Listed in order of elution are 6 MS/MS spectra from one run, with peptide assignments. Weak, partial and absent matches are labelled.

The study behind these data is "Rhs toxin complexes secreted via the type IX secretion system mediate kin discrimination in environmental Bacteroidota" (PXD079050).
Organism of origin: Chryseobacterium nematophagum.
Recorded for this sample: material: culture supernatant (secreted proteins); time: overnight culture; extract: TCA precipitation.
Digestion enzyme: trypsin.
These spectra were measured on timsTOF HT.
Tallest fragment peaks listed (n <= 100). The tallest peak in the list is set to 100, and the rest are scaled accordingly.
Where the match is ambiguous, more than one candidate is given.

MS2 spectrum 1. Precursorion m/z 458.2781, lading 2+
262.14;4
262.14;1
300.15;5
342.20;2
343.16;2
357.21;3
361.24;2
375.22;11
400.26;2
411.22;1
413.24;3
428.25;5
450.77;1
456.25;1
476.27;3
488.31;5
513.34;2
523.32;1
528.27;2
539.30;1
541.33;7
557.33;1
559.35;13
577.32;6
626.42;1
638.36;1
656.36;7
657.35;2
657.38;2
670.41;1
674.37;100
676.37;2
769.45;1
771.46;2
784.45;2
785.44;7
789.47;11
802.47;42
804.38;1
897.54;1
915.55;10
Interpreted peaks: 262.14 y(2) | 375.22 y(3) | 488.31 y(4) | 559.35 y(5) | 674.37 y(6) | 802.47 y(7) | 357.21 b(3) | 428.25 b(4) | 541.33 b(5) | 769.45 b(7) | 656.36 y(6)-18 | 657.35 y(6)-17 | 784.45 y(7)-18 | 785.44 y(7)-17 | 411.22 b(4)-17 | 523.32 b(5)-18 | 400.26 a(4) | 513.34 a(5) | 915.55 prec | 300.15 internal DAI | 342.20 internal ILD | 413.24 internal DAIL
Plausible peptides:
1) LKDAILDK	confident
Modifications: none | Molecular formula: C41H74N10O13 | Precursor mass error: -2.2 ppm | Observed mass: 914.542 Da | Order not fixed by the main ion series: none

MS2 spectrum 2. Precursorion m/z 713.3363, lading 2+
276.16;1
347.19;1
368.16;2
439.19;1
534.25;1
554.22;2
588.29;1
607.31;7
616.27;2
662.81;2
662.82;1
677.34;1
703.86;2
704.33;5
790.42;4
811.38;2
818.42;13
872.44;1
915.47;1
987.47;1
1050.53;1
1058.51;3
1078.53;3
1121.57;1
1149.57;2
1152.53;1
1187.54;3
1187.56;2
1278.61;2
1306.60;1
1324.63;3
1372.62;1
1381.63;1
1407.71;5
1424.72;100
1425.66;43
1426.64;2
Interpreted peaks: none
Plausible peptides: unknown
Observed mass: 1424.658 Da
Several fragments fit a peptide of similar m/z: ERFNSALPYAEK/2 at m/z 712.87, with 276.16 y(2) | 347.19 y(3) | 607.31 y(5) | 818.42 b(7) | 915.47 b(8) | 1078.53 b(9) | 1149.57 b(10) | 1278.61 b(11)

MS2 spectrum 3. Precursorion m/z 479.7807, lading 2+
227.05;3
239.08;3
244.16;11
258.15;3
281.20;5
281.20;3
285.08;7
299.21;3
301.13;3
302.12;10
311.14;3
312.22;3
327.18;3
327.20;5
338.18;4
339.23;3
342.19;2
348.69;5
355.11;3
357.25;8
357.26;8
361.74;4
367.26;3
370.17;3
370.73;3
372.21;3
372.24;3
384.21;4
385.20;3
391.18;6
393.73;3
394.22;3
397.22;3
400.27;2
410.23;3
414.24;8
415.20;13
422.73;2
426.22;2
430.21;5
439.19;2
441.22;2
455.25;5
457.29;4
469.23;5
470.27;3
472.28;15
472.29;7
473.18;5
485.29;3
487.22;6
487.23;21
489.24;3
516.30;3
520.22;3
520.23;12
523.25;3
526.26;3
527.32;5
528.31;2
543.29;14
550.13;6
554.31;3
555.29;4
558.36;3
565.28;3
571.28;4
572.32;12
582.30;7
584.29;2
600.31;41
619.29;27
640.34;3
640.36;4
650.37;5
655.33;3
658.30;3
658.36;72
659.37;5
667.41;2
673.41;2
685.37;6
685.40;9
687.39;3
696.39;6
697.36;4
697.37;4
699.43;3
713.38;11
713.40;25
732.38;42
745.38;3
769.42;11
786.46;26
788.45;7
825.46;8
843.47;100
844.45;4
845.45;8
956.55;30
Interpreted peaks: 391.18 y(3) | 520.23 y(4) | 619.29 y(5) | 732.38 y(6) | 845.45 y(7)
Plausible peptides:
1) ILIVEDEK	leaning
Observed mass: 957.547 Da
Likely co-fragmented peptide: LGKWDLPK/2 at m/z 478.78, with 244.16 y(2) | 299.21 b(3) | 472.28 y(4) | 485.29 b(4) | 600.31 b(5) | 658.36 y(5) | 713.40 b(6) | 786.46 y(6) | 843.47 y(7)

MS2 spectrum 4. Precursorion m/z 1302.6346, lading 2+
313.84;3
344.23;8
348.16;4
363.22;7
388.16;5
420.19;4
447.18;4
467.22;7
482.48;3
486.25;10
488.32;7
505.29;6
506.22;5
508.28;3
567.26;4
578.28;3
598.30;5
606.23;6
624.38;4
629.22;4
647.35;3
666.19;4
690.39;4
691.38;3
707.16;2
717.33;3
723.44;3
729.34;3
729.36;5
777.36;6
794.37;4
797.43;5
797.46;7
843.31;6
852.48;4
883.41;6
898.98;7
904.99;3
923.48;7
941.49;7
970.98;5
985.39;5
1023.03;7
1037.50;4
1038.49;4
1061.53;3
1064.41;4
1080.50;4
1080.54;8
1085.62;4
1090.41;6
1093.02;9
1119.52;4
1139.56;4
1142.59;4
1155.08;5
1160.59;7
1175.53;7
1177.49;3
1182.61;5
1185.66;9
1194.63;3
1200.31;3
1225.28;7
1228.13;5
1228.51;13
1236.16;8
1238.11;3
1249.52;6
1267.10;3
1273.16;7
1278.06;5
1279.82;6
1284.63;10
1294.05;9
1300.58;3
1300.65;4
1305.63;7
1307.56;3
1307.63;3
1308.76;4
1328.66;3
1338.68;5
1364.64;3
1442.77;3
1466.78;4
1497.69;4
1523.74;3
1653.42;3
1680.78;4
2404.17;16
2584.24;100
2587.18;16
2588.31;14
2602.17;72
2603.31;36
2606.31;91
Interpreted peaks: none
Plausible peptides: unknown
Observed mass: 2603.255 Da

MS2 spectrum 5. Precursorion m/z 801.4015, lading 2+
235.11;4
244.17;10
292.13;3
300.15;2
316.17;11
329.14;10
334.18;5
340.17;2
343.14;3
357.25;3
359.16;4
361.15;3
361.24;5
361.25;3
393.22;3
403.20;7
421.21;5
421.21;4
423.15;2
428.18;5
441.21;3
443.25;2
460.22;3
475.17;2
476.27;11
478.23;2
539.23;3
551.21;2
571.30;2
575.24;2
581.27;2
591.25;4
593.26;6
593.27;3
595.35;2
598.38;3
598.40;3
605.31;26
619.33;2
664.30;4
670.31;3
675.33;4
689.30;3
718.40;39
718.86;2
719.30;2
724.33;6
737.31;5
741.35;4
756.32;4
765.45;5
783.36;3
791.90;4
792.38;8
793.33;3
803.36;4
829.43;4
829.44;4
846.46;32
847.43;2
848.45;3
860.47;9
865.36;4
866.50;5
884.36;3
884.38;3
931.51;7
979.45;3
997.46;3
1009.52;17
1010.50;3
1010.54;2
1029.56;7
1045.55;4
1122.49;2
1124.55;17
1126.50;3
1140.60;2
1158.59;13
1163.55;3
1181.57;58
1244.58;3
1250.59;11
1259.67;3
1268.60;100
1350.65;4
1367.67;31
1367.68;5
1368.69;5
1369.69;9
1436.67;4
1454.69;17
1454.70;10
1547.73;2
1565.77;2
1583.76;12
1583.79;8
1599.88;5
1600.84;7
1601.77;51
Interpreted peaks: none
Plausible peptides: not identified
Observed mass: 1600.788 Da
Several fragments fit a peptide of similar m/z: IDLTQYTGIIFTSK/2 at m/z 800.44, with 443.25 b(4) | 595.35 y(5) | 765.45 y(7) | 866.50 y(8) | 1029.56 y(9)

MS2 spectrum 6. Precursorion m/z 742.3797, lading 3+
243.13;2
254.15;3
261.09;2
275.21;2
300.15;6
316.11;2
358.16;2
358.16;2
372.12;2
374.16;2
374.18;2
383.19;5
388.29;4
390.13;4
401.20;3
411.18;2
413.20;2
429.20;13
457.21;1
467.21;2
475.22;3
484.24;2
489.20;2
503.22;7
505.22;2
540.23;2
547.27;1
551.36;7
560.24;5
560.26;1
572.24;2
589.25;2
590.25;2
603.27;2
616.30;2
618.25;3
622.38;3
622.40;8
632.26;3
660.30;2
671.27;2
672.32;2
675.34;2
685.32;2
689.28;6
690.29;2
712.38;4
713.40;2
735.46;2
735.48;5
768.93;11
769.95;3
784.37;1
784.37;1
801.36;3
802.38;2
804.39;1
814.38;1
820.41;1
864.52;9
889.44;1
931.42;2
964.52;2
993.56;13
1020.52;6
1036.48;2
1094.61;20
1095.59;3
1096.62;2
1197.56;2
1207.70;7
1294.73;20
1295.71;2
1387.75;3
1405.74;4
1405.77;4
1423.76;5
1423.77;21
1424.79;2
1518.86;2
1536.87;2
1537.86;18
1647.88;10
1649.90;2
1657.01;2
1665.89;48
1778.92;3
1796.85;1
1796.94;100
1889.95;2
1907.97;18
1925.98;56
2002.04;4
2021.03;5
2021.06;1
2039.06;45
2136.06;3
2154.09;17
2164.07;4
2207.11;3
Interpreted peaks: none
Plausible peptides: no confident match
Observed mass: 2224.117 Da
Several fragments fit a peptide of similar m/z: ADLEMQIESLTEELAYLKK/3 at m/z 742.06, with 275.21 y(2) | 300.15 b(3) | 388.29 y(3) | 429.20 b(4) | 551.36 y(4) | 560.24 b(5) | 622.40 y(5) | 864.52 y(7) | 993.56 y(8) | 1094.61 y(9) | 1207.70 y(10) | 1294.73 y(11) | 1423.77 y(12)